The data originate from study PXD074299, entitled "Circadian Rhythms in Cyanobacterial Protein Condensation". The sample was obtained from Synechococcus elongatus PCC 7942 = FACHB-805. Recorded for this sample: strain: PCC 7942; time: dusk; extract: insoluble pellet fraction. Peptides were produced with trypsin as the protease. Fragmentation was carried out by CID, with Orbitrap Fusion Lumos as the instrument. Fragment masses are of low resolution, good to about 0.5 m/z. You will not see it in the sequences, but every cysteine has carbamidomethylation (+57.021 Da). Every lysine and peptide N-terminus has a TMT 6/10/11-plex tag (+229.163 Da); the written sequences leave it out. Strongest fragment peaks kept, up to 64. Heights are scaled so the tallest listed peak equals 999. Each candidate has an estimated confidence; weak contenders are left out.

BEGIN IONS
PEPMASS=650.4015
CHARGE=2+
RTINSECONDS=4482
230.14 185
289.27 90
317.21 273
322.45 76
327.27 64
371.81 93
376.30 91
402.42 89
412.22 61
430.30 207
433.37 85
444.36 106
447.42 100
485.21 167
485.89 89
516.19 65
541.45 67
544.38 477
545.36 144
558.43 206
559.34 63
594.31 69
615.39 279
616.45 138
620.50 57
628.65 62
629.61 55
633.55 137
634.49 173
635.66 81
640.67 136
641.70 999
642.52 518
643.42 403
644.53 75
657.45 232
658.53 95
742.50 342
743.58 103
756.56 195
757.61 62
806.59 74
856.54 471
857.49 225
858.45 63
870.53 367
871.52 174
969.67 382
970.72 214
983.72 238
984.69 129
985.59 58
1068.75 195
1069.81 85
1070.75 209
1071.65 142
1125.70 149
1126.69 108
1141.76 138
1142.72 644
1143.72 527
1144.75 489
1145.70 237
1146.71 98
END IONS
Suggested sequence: SLNVVNLVGR
Chance of being right: 99%
Modified residues: only the fixed ones
Chemical formula: C54[13C]4H103N16[15N]O16
Calculated monoisotopic mass: 1298.7873 Da
Precursor mass error: +0.9 ppm
Matched intensity: 55%
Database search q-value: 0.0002
Observed mass: 1298.788 Da
Residues whose order the peaks leave open: none
Annotated peaks: precursor-18^2 (641.70); b3 (544.38); b6 (856.54); b7 (969.67); y8 (870.53); b5 (742.50); a4 (615.39); b1 (317.21); y9 (983.72); y6 (657.45); b6 iso1 (857.49); b7 iso1 (970.72); b2 (430.30); y5 (558.43); y7 (756.56); b8 (1068.75); y8 iso1 (871.52); b9 (1125.70); b3 iso1 (545.36); y9 iso1 (984.69); b9 iso1 (1126.69); y4 (444.36); b5 iso1 (743.58); y6 iso1 (658.53); a1 (289.27); a2 (402.42); b8 iso1 (1069.81); y5-17 (541.45); y5 iso1 (559.34); y7 iso1 (757.61); b2-18 (412.22)